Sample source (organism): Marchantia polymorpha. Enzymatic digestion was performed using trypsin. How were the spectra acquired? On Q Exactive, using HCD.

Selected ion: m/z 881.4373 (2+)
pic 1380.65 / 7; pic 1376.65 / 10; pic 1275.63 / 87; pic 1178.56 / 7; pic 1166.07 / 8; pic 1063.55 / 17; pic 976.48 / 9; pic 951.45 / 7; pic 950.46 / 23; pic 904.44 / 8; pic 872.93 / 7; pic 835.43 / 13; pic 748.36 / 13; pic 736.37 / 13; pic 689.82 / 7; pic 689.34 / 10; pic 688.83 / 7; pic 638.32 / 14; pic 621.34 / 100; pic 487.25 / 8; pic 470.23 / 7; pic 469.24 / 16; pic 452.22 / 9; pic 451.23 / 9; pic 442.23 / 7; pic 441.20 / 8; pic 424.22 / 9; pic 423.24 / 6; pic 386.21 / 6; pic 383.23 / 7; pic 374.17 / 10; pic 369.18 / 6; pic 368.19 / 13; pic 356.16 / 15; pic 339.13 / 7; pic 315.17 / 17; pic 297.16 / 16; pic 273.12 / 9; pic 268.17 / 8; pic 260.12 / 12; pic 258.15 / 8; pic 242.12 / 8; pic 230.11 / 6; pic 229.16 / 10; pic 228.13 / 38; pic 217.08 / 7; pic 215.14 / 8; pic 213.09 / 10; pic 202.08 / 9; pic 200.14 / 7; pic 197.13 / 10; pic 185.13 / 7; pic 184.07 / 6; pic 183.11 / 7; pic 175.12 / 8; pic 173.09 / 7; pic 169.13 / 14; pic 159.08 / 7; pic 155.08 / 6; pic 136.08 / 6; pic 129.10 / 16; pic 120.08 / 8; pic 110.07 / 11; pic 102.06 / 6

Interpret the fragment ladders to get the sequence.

Given a precursor m/z of 881.4373 and a charge of 2+, the neutral mass equals 1760.860 Da.

Series: y; read from: C-terminus; start: water plus a proton (19.018):
y1 175.12: +156.10 = R
y3 423.24: +248.12 = maybe F + T; order not shown
y5 621.34: +198.10 = maybe P + T; order not shown
y6 736.37: +115.03 = D
y7 835.43: +99.06 = V
y8 950.46: +115.03 = D
y9 1063.55: +113.09 = L/I
y10 1178.56: +115.01 = D
y11 1275.63: +97.07 = P
What is left from the last y ion to MH+: 486.24 = a gap (residues unknown)

For the b series, read from the N-terminus and start from a proton (1.007):
b2 228.13: +227.12 = maybe A + R, or L/I + N, or Q + V; order not shown
b3 315.17: +87.04 = S
b4 386.21: +71.04 = A
b5 487.25: +101.04 = T

Sequence with mass gaps: <gap 227.12>SATPDLDVD<gap 198.10><gap 248.12>R. L is written for L/I.

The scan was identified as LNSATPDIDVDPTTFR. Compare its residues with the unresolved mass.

227.12 = LN (calculated 227.127)
198.10 = PT (calculated 198.100)
248.12 = TF (calculated 248.116)
Whole peptide: calculated 1760.858 Da, measured 1760.860.

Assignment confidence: 0.99
Matched peaks: 120.08 = Imm-F, 155.08 = internal AT-H2O, 159.08 = internal SA, 173.09 = internal AT, 175.12 = y1+, 184.07 = internal NS-H2O, 200.14 = a2+, 202.08 = internal NS, 213.09 = internal PD, 228.13 = b2+, 242.12 = internal SAT-H2O, 260.12 = internal SAT, 273.12 = internal NSA, 297.16 = b3-H2O+, 315.17 = b3+, 368.19 = b4-H2O+, 369.18 = b4-NH3+, 374.17 = internal NSAT, 386.21 = b4+, 423.24 = y3+, 441.20 = internal PDID, 469.24 = b5-H2O+, 470.23 = b5-NH3+, 487.25 = b5+, 621.34 = y5+, 638.32 = y11++, 688.83 = y12++, 736.37 = y6+, 835.43 = y7+, 872.93 = precursor-NH3++, 950.46 = y8+, 1063.55 = y9+, 1178.56 = y10+, 1275.63 = y11+, 1376.65 = y12+